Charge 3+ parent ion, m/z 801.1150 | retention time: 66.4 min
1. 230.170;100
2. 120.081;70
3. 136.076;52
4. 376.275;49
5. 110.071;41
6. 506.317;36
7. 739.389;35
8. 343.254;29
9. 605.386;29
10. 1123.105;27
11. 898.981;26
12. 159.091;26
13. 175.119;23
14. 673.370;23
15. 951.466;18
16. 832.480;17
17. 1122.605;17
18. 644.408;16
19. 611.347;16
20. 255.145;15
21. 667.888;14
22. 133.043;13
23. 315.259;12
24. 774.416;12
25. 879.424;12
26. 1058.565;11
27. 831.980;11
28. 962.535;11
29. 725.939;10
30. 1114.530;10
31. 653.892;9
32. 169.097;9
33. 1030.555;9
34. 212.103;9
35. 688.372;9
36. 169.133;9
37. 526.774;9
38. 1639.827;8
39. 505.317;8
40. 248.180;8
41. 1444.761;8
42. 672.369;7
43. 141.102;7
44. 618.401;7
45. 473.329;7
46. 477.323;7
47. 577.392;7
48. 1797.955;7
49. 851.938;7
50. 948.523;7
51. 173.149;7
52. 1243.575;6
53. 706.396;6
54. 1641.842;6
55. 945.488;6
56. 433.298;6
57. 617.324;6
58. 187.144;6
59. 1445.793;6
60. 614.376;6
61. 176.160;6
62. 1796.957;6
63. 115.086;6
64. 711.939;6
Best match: (tmt)-LYVPVK(tmt)EYPDFNFVGR (99%)
Mods: a TMT 6/10/11-plex tag on the N-terminus and a TMT 6/10/11-plex tag on K6 | Calculated monoisotopic mass: 2400.3247 Da | Precursor error: -0.7 ppm | Intensity explained: 53% | Backbone bonds with an ion: 9 of 15 | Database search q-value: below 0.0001 | From protein: KH domain-containing RNA-binding protein QKI (Qki, Q9QYS9) | Species: Mus musculus | Precursor neutral mass: 2400.323 Da
Peaks accounted for:
* 175.119 = y1
* 739.389 = y6
* 951.466 = y8
* 1114.530 = y9
* 1243.575 = y10
* 1796.957 = y13
* 898.981 = y13²⁺
* 948.523 = y14²⁺
* 343.254 = b1
* 506.317 = b2
* 605.386 = b3
* 644.408 = b7²⁺
* 725.939 = b8²⁺
* 831.980 = b10²⁺
* 962.535 = b12²⁺
* 315.259 = a1
* 577.392 = a3
* 120.081 = imm(F)
* 136.076 = imm(Y)
* 230.170 = cleaved tag
* 832.480 = b10²⁺ M+1
* 1797.955 = y13 M+1

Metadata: Sample: Mus musculus. Sample conditions: strain: C57BL/6N; sex: male and female mixed in TMT set. Proteins were subjected to digestion with trypsin. Instrument used: Orbitrap Exploris 240. Fragmentation used: HCD.